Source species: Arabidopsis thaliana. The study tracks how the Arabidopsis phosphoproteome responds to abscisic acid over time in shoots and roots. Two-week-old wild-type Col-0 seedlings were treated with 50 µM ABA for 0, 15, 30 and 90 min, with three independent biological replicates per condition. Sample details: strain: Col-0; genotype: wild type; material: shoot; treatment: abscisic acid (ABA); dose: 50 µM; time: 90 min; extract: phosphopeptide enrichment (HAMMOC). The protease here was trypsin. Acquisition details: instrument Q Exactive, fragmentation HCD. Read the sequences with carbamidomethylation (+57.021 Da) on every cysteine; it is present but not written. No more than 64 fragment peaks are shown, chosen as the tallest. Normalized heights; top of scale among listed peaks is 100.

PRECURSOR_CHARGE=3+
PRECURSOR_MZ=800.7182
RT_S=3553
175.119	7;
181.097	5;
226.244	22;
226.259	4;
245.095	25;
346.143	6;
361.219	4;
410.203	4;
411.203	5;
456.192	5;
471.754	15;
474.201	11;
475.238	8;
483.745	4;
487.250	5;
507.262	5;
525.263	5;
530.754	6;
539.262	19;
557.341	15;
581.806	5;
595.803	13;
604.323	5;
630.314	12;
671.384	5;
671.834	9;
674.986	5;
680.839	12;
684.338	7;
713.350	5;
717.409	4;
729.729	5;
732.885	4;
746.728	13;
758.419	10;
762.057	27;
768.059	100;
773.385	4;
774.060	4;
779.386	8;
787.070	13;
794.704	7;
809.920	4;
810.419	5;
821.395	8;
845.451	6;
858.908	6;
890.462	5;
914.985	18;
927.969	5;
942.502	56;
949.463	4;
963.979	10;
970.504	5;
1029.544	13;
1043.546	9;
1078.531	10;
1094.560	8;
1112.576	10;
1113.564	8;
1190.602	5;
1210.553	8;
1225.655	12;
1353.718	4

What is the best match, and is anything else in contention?
PM(ox)TQPIHQQIS(ph)TPSSNPVSVR
Certainty: fairly high

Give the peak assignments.
768.059 precursor-H3PO4 3+
942.502 y9
245.095 b2
539.262 b9 2+
914.985 y17-H3PO4 2+
557.341 y5
471.754 y9 2+
1029.544 y19-H3PO4 2+
595.803 b10 2+
1225.655 y12-H3PO4
680.839 b12-H3PO4 2+
630.314 b11-H3PO4 2+
474.201 b4
1078.531 y19 2+
1112.576 y11-H3PO4
758.419 y7
963.979 y17 2+
1043.546 y10
475.238 b8 2+
1210.553 y11
779.386 precursor-CH4SO 3+
821.395 b7
684.338 b6
175.119 y1
845.451 y8
346.143 b3
530.754 b9-NH3 2+
858.908 y15 2+
411.203 b7 2+
810.419 y15-H3PO4 2+ M+1
671.384 y6
181.097 b2-CH4SO
1190.602 b10
456.192 b4-H2O
604.323 internal PIHQQ
949.463 b8
361.219 y3
809.920 y15-H3PO4 2+
1353.718 y13-H3PO4
717.409 internal PIHQQI
410.203 b4-CH4SO

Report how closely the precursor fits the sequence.
The calculated value is m/z 800.7174, and the resulting error is +1.0 ppm.

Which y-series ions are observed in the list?
y1, y3, y5, y6, y7, y8, y9, y10, y11, y15, y17 and y19.